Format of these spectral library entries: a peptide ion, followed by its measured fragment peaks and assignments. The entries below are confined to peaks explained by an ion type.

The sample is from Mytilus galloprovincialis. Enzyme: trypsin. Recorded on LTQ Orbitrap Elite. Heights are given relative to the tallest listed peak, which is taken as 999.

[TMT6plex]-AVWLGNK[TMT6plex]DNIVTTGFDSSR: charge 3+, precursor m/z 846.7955
120.08 142 F immonium
159.09 65 W immonium
175.12 227 y1
230.17 999 tag ion
245.12 61 y2-NH3
262.15 39 y2
273.21 196 a1
301.21 550 b1
332.16 40 y3-NH3
349.18 509 y3
372.28 149 a2
400.28 466 b2
558.36 96 a3
586.35 458 b3
668.30 94 y6
699.44 176 b4
769.35 87 y7
853.37 91 y8-NH3
870.39 275 y8
969.46 279 y9
1082.54 131 y10
1095.60 78 b16 2+
1196.59 639 y11
1311.61 296 y12
Estimated confidence: high

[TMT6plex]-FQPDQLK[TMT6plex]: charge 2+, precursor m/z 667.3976
101.07 55 Q immonium
120.08 50 F immonium
230.17 999 tag ion
341.14 136 int(QPD)
349.24 281 a1
376.27 364 y1
377.24 456 b1
454.23 30 int(PDQL)
477.30 207 a2
489.36 160 y2
505.30 516 b2
600.39 78 y3-NH3
617.42 307 y3
717.37 327 b4
732.44 125 y4
829.50 857 y5
845.43 152 b5
939.54 24 y6-H2O
957.56 88 y6
958.51 78 b6
1333.78 146 precursor
Estimated confidence: high

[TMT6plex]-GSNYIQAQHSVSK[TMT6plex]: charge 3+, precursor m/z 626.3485
101.07 130 Q immonium
110.07 576 H immonium
136.08 292 Y immonium
197.10 31 int(HS-CO)
200.10 42 int(QA)
207.09 20 int(HS-H2O)
225.10 46 int(HS)
230.17 303 tag ion
266.12 21 int(QH)
287.19 27 b1
374.22 27 b2
376.28 179 y1
424.19 25 int(AQHS)
460.27 33 a3
463.31 363 y2
488.27 385 b3
562.38 245 y3
623.33 320 a4
649.41 567 y4
651.33 999 b4
736.42 160 a5
764.41 501 b5
768.45 52 y5-H2O
786.47 239 y5
864.47 55 a6
892.47 309 b6
963.51 255 b7
1063.57 84 a8
1091.57 252 b8
Estimated confidence: high